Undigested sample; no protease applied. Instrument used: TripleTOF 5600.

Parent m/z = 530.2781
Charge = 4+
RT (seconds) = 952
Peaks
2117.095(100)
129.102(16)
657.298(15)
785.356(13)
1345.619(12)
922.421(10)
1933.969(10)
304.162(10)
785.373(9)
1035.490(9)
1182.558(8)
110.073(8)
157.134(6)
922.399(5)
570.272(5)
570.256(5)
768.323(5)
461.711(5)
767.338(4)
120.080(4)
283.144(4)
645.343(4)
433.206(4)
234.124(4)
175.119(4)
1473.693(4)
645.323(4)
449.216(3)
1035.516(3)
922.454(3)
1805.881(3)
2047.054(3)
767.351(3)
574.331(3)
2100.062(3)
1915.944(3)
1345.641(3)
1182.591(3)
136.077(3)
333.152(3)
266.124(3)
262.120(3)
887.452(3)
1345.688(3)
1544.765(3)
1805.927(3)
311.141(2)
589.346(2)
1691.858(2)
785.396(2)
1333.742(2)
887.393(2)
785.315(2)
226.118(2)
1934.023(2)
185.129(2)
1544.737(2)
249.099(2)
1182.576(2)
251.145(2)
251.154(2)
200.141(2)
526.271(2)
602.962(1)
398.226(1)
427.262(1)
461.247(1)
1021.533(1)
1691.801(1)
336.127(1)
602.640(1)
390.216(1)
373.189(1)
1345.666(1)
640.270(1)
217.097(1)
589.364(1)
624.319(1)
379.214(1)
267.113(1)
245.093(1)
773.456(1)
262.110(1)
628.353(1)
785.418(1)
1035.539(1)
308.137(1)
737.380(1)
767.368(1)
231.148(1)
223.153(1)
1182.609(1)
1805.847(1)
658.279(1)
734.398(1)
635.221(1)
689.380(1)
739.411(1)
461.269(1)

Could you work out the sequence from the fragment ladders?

Given a precursor m/z of 530.2781 and a charge of 4+, the neutral mass equals 2117.083 Da.

y-ion series, C-terminus onward, starting at 19.018 (water plus a proton):
y1 175.119: +156.101 = R
y2 304.162: +129.043 = E
y3 433.206: +129.044 = E
y4 570.256: +137.050 = H
y5 657.298: +87.042 = S
y6 785.356: +128.058 = Q
y7 922.421: +137.065 = H
y8 1035.490: +113.069 = L/I
y9 1182.558: +147.068 = F
y10 1345.619: +163.061 = Y
y12 1544.765: +199.146 = a gap (could be A + K, in either order)
y14 1805.881: +261.116 = a gap (could be F + N, in either order)
y15 1933.969: +128.088 = K
y16 2047.054: +113.085 = L/I
Step from the final y ion to the whole peptide (MH+): 71.04 = A

b-ion series, N-terminus onward, starting at 1.007 (a proton):
b2 185.129: +184.122 = a gap (could be A + L/I, in either order)
b4 427.262: +242.133 = a gap (could be E + L/I, or K + N, in either order)
b5 574.331: +147.069 = F
b7 773.456: +199.125 = a gap (could be A + K, in either order)
b 1333.742: +560.286 = a gap, not read here

The complement of y 1805.881 lies 114.05 from b 427.262: N

That gives ALKNF{199.125}YFLHQSHEER; these steps do not settle the rest. L stands for leucine or isoleucine, which have the same mass.

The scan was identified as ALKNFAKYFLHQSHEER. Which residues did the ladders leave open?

199.125: AK, 199.132 by calculation
Its calculated mass is 2117.081 Da, and the precursor gives 2117.083.

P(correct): 99%
Ions assigned:
657.298  y(5)
785.356  y(6)
1345.619  y(10)
922.421  y(7)
1933.969  y(15)
304.162  y(2)
1035.490  y(8)
1182.558  y(9)
110.073  imm H
157.134  a(2)
570.256  y(4)
768.323  y(6)-NH3
461.711  y(7)++
767.338  y(6)-H2O
120.080  imm F
283.144  int. YF-CO
433.206  y(3)
234.124  int. NF-CO
175.119  y(1)
1473.693  y(11)
645.323  y(15)+++
449.216  y(10)+++
1805.881  y(14)
2047.054  y(16)
574.331  b(5)
1915.944  y(15)-H2O
136.077  imm Y
333.152  int. NFA
266.124  int. HQ
262.120  int. NF
1544.765  y(12)
311.141  int. YF
1333.742  b(11)
185.129  b(2)
249.099  int. HE-H2O
251.154  int. LH
200.141  int. AK
526.271  int. FLHQ
427.262  b(4)
461.247  int. KNFA
1691.801  y(13)
602.640  y(14)+++
390.216  int. KNF
640.270  y(5)-NH3
379.214  int. LHQ
267.113  int. HE
773.456  b(7)
628.353  b(6)-NH3
308.137  y(7)+++
737.380  y(11)++
223.153  int. LH-CO